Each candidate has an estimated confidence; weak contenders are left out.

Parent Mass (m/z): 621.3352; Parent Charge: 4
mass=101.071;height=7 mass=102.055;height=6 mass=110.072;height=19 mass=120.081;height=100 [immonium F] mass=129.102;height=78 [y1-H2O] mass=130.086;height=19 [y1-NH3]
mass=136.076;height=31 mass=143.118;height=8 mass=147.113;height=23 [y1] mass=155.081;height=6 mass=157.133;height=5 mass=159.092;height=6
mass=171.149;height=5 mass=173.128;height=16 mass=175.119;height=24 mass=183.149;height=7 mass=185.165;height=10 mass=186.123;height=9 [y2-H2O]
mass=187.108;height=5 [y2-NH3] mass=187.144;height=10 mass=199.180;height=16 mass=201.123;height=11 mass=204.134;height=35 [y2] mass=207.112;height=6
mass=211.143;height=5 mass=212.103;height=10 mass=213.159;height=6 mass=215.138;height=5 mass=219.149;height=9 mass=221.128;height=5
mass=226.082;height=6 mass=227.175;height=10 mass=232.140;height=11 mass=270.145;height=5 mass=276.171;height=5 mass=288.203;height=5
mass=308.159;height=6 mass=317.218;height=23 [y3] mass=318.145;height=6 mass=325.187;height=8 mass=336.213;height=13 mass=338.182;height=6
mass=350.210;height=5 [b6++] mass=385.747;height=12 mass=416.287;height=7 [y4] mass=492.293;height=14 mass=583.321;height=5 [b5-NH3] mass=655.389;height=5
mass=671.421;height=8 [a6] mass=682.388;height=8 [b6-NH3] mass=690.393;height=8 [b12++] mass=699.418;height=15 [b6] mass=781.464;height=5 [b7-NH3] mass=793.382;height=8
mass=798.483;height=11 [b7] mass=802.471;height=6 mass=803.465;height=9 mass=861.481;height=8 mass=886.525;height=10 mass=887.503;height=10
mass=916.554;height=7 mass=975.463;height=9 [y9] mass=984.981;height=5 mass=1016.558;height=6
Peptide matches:
1) KDRVTVVFSTVFKDDDDVVIGK | 0.90
PTMs: none
Chemical formula: C111H180N28O36
Calculated monoisotopic mass: 2481.3115 Da
Intensity explained: 47%
From protein: Actin-related protein 2/3 complex subunit 2 (ARPC2, O15144)
Species: Homo sapiens
Order not shown by the fragments: K1-V6, F8-F12, D14-V18

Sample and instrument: organism=Homo sapiens. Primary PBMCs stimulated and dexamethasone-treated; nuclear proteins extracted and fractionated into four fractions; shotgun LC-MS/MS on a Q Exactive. Experimental condition: material: peripheral blood mononuclear cells; treatment: inflammatory stimulation plus dexamethasone; extract: nuclear proteins; method: Q Exactive LC-MS/MS. The sample was digested using trypsin. Frag. method: HCD.